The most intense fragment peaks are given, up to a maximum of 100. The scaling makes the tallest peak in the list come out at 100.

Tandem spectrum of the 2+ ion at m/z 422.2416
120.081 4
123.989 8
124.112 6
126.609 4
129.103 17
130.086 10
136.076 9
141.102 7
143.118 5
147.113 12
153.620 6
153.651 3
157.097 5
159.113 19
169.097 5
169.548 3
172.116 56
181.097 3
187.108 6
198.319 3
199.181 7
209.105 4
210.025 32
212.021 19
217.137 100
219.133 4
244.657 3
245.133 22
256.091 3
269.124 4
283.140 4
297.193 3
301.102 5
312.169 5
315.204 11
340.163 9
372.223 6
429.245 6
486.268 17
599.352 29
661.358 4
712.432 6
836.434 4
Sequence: MLLGGGPAK - 0.50 / MLIGGGPAK - 0.50
These differ only by I and L, which have the same mass.
Neutral mass: 842.469 Da
Peak annotations (top candidate):
y1 +K 147.113
y3 +PA 315.204
y4 +G 372.223
y5 +G 429.245
y6 +G 486.268
y7 +L 599.352
y8 +L 712.432
b2 +ML 245.133
y1-H2O 129.103
y1-NH3 130.086
y3-H2O 297.193
a2 217.137
int. PA-CO 141.102
int. PA 169.097
int. GGGP 269.124
int. GGPA 283.140

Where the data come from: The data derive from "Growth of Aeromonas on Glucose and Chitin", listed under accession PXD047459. Organisms in this study: Aeromonas bestiarum and Aeromonas rivuli. Protease: trypsin. The peptide ions were fragmented by HCD; the mass spectrometer was Q Exactive HF.